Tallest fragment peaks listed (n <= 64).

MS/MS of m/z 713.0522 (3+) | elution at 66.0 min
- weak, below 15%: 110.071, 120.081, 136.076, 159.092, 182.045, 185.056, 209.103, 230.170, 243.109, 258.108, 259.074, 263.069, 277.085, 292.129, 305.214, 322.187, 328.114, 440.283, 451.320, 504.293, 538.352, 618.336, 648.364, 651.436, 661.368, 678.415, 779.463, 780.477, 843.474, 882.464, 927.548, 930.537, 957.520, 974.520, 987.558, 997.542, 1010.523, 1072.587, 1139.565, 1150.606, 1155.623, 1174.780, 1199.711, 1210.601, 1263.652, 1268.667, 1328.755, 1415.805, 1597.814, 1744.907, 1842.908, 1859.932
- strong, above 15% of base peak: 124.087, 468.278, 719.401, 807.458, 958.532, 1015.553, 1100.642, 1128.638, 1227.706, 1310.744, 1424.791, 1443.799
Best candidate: [TMTpro]-SQQAYQEAFEISK[TMTpro] - 0.90
Modifications: a TMTpro tag on the N-terminus and a TMTpro tag on K13
Precursor mass error: -0.0 ppm
Cleavages seen: 10 of 12
Neutral mass: 2136.135 Da
Peptide ends: one end was not made by the enzyme
Fragment ions:
- 451.320: y1+
- 538.352: y2+
- 651.436: y3+
- 780.477: y4+
- 927.548: y5+
- 648.364: b3+
- 719.401: b4+
- 882.464: b5+
- 1010.523: b6+
- 1139.565: b7+
- 1210.601: b8+
- 120.081: immonium F
- 136.076: immonium Y
- 305.214: whole tag

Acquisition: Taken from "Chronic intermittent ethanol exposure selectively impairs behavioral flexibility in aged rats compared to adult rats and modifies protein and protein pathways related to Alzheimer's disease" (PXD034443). Taxon: Rattus norvegicus. The sample: material: hippocampus; time: young adult (8 weeks old at start); tmt mix: ethanol gavage and water gavage rats; fraction: 22. The proteins were cleaved with trypsin. Spectra from Q Exactive HF.